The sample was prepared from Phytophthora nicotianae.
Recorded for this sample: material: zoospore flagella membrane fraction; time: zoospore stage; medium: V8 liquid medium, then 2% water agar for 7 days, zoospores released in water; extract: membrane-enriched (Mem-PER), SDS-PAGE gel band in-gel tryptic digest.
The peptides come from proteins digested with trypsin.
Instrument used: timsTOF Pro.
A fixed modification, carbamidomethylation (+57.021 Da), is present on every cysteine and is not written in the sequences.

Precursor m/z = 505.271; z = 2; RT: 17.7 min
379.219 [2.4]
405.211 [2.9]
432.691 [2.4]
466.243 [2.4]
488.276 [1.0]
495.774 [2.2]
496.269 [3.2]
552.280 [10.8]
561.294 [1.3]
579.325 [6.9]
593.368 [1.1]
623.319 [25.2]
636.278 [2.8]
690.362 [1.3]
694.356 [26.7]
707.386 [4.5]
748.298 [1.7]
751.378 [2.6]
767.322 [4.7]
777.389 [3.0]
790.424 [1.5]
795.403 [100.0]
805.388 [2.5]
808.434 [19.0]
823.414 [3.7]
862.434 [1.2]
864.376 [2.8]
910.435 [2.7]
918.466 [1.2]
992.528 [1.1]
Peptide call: TITAAFETR
ID confidence: secure
Bond coverage: 5 of 8
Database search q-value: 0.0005
Precursor neutral mass: 1008.527 Da
Explained peaks: y(7) 795.403; y(6) 694.356; y(5) 623.319; y(4) 552.280; precursor-H2O++ 496.269; y(7)-H2O 777.389; y(3) 405.211
Probable second peptide in the scan: TVTQLSGFR [z=2] - y(4) 466.243; y(5) 579.325; y(6) 707.386; y(7) 808.434